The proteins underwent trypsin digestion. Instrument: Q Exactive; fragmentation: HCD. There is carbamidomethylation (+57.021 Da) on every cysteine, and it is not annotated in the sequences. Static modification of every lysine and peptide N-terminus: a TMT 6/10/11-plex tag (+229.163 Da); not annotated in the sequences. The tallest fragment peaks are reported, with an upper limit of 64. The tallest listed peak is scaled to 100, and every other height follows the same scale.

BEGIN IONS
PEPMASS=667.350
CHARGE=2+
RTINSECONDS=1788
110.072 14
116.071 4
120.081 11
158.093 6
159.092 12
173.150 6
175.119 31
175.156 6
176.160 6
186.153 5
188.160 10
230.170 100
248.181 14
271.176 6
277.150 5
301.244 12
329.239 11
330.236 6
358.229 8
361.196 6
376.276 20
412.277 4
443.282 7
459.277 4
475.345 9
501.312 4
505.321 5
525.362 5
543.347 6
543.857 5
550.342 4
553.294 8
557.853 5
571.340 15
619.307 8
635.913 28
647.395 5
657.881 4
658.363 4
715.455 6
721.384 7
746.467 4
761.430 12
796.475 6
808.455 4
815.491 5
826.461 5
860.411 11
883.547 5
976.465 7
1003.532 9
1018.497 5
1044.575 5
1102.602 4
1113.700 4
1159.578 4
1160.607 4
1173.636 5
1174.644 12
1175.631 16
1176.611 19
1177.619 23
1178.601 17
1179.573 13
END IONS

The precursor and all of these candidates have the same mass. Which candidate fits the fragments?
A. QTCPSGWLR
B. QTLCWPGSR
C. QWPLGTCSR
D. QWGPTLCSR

A
Matching the b and y ions to the spectrum gives 7 for A, 5 for B, 4 for C and 4 for D.

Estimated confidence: 99%
Fragment matches: 158.093 is y1-NH3, 159.092 is immonium W, 175.119 is y1, 230.170 is intact tag, 271.176 is y2-NH3, 330.236 is a1, 358.229 is b1, 459.277 is b2, 619.307 is b3, 860.411 is b6, 976.465 is y8, 1159.578 is b8
Probably co-isolated: VNQPASFAIR, charge 2, m/z 666.39; its peaks: 443.282 is b2, 571.340 is b3, 761.430 is y7, 826.461 is b6, 1003.532 is y9, 1044.575 is b8